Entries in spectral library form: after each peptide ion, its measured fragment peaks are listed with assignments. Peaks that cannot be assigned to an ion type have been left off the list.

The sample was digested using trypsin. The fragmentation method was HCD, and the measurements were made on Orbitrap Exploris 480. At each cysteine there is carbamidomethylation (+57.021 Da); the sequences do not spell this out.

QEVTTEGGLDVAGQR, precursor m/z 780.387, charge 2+
1431.708, 3 = y14+
1302.665, 38 = y13+
1203.596, 78 = y12+
1185.590, 4 = y12-H2O+
1102.548, 58 = y11+
1012.456, 4 = b10-H2O+
1001.501, 55 = y10+
983.490, 6 = y10-H2O+
872.458, 100 = y9+
815.438, 21 = y8+
771.381, 79 = precursor-H2O++
758.415, 9 = y7+
670.304, 6 = b6-H2O+
645.331, 20 = y6+
602.301, 3 = y12++
542.246, 3 = b5-NH3+
541.262, 5 = b5-H2O+
530.305, 24 = y5+
458.224, 6 = b4+
441.197, 16 = b4-NH3+
440.214, 8 = b4-H2O+
431.237, 19 = y4+
360.199, 15 = y3+
357.177, 28 = b3+
340.150, 14 = b3-NH3+
339.166, 17 = b3-H2O+
303.178, 3 = y2+
258.108, 51 = b2+
241.082, 11 = b2-NH3+
240.098, 19 = b2-H2O+
231.097, 4 = int TE
230.113, 20 = a2+
213.087, 8 = int TE-H2O
203.103, 6 = int TT
201.123, 6 = int VT
185.092, 8 = int TT-H2O
175.119, 9 = y1+
175.108, 3 = int TT-CO
173.129, 4 = int VT-CO
129.066, 3 = int AG
102.055, 2 = immonium E
101.071, 8 = a1+
Estimated confidence: secure

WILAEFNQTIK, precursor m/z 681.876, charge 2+
1176.662, 9 = y10+
1063.578, 70 = y9+
1046.557, 4 = y9-NH3+
1045.567, 3 = y9-H2O+
950.494, 36 = y8+
933.472, 2 = y8-NH3+
932.481, 1 = y8-H2O+
879.457, 17 = y7+
861.447, 2 = y7-H2O+
750.414, 15 = y6+
673.361, 1 = precursor-NH3++
603.346, 6 = y5+
489.304, 3 = y4+
484.292, 1 = b4+
472.279, 1 = y4-NH3+
413.255, 5 = b3+
390.176, 1 = int FNQ
361.245, 4 = y3+
314.171, 2 = int LAE
300.171, 32 = b2+
272.176, 100 = a2+
260.197, 2 = y2+
243.109, 1 = int NQ
227.175, 2 = int IL
199.180, 2 = int IL-CO
185.128, 3 = int LA
159.092, 22 = immonium W
157.133, 3 = int LA-CO
147.113, 5 = y1+
130.086, 2 = y1-NH3+
129.102, 2 = y1-H2O+
120.081, 2 = immonium F
Estimated confidence: secure

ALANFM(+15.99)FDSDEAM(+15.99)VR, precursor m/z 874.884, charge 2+
1493.604, 7 = y12+
1430.606, 8 = y12-CH4SO+ isotope
1429.604, 7 = y12-CH4SO+
1379.561, 20 = y11+
1315.561, 20 = y11-CH4SO+
1232.492, 49 = y10+
1168.492, 40 = y10-CH4SO+
1085.455, 100 = y9+
1067.449, 7 = y9-H2O+
1021.459, 36 = y9-CH4SO+
938.388, 71 = y8+
842.888, 12 = precursor-CH4SO++
823.361, 46 = y7+
811.387, 6 = b7+
759.362, 14 = y7-CH4SO+
736.329, 18 = y6+
690.282, 9 = y11++
672.333, 5 = y6-CH4SO+
664.312, 6 = b6+
658.285, 6 = y11-CH4SO++
647.286, 10 = b6-NH3+
621.302, 20 = y5+
616.749, 8 = y10++
584.750, 6 = y10-CH4SO++
557.304, 6 = y5-CH4SO+
517.277, 19 = b5+
500.249, 16 = b5-NH3+
492.260, 17 = y4+
489.281, 10 = a5+
480.190, 10 = int ANFM(+15.99)
421.223, 11 = y3+
409.153, 11 = int NFM(+15.99)
404.192, 7 = y3-NH3+
370.208, 18 = b4+
353.181, 7 = b4-NH3+
333.156, 20 = int ANF
299.171, 6 = int LAN
295.111, 17 = int FM(+15.99)
274.187, 9 = y2+
262.118, 11 = int NF
256.165, 25 = b3+
234.124, 13 = int NF-CO
186.087, 21 = int AN
185.128, 67 = b2+
175.119, 23 = y1+
158.092, 7 = y1-NH3+
157.133, 56 = a2+
120.081, 16 = immonium F
Estimated confidence: secure

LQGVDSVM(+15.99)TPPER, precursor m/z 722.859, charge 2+
1314.601, 5 = y12-NH3+
1203.567, 100 = y11+
1185.554, 6 = y11-H2O+
1146.544, 11 = y10+
1139.569, 48 = y11-CH4SO+
1082.549, 5 = y10-CH4SO+
1047.477, 64 = y9+
983.479, 27 = y9-CH4SO+
932.450, 32 = y8+
868.453, 14 = y8-CH4SO+
845.418, 14 = y7+
781.421, 5 = y7-CH4SO+
746.350, 34 = y6+
714.351, 4 = precursor-NH3++
682.353, 13 = y6-CH4SO+
666.316, 6 = y12++
657.311, 12 = y12-H2O++
599.315, 26 = y5+
582.287, 4 = b6-H2O+
513.267, 6 = b5+
498.267, 78 = y4+
481.240, 7 = y4-NH3+
401.214, 8 = y3+
400.183, 4 = int QGVD
398.240, 8 = b4+
370.245, 18 = a4+
299.171, 46 = b3+
285.156, 7 = int QGV
282.145, 3 = b3-NH3+
242.150, 75 = b2+
225.123, 27 = b2-NH3+
214.155, 7 = a2+
186.087, 6 = int QG
175.119, 18 = y1+
Estimated confidence: secure

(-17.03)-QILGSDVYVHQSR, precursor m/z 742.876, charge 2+
1260.636, 7 = y11+
1147.550, 51 = y10+
1090.529, 20 = y9+
1003.493, 38 = y8+
888.468, 41 = y7+
859.420, 9 = b8+
789.400, 100 = y6+
733.875, 14 = precursor-H2O++
696.357, 25 = b7+
668.364, 9 = a7+
630.820, 34 = y11++
626.337, 60 = y5+
597.288, 32 = b6+
579.277, 14 = b6-H2O+
574.278, 38 = y10++
545.768, 12 = y9++
527.269, 96 = y4+
502.252, 9 = y8++
482.261, 12 = b5+
464.249, 7 = b5-H2O+
444.737, 13 = y7++
395.229, 29 = b4+
390.210, 34 = y3+
373.171, 31 = int LGSD
338.207, 36 = b3+
262.151, 19 = y2+
197.128, 12 = a2+
175.119, 23 = y1+
171.113, 14 = int LG
143.118, 22 = int LG-CO
136.076, 17 = immonium Y
110.071, 23 = immonium H
Estimated confidence: secure